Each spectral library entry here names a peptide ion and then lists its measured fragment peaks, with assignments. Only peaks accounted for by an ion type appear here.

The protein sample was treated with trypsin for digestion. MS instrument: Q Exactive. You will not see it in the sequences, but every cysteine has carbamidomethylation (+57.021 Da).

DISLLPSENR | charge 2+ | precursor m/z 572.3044
86.0971 (999) "imm. L/I"
175.1192 (58) "y1"
201.1233 (385) "a2"
229.1185 (138) "b2"
289.1621 (80) "y2"
298.1399 (186) "b3-H2O"
316.1501 (90) "b3"
411.2251 (79) "b4-H2O"
585.2604 (65) "y5-NH3"
602.2897 (700) "y5"
715.3735 (192) "y6"
828.4550 (75) "y7"
915.4930 (254) "y8"
P(correct): 0.99

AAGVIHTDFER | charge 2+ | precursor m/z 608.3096
86.0972 (136) "imm. L/I"
110.0716 (286) "imm. H"
115.0871 (67) "a2"
120.0811 (25) "imm. F"
143.0816 (86) "b2"
175.1190 (123) "y1"
200.1034 (225) "b3"
228.1341 (36) "internal AGV"
239.1139 (30) "internal HT"
251.1505 (62) "internal IH"
271.1766 (271) "a4"
299.1716 (159) "b4"
451.2302 (279) "y3"
566.2574 (95) "y4"
667.3054 (493) "y5"
786.3536 (306) "y6-H2O"
787.3419 (45) "y6-NH3"
804.3638 (999) "y6"
899.4369 (88) "y7-H2O"
900.4286 (28) "y7-NH3"
917.4484 (562) "y7"
1073.5339 (205) "y9"
1144.5775 (54) "y10"
P(correct): 0.99

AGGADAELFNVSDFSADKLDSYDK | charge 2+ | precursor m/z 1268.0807
262.1395 (77) "y2"
301.1147 (125) "internal GGAD"
354.1408 (137) "b5-H2O"
372.1515 (205) "b5"
443.1900 (79) "b6"
512.2352 (276) "y4"
554.2202 (123) "b7-H2O"
572.2317 (221) "b7"
627.2627 (177) "y5"
667.3065 (91) "b8-H2O"
685.3162 (221) "b8"
722.3357 (68) "y6-H2O"
740.3469 (227) "y6"
832.3849 (72) "b9"
868.4420 (455) "y7"
983.4738 (183) "y8"
1045.4998 (108) "b11"
1054.5037 (135) "y9"
1141.5386 (265) "y10"
1288.6056 (496) "y11"
1403.6359 (197) "y12"
1472.6549 (149) "y13-H2O"
1490.6670 (999) "y13"
1589.7328 (399) "y14"
1685.7579 (113) "y15-H2O"
1686.7610 (141) "y15-NH3"
1703.7693 (471) "y15"
1850.8485 (651) "y16"
1963.9260 (290) "y17"
P(correct): 0.98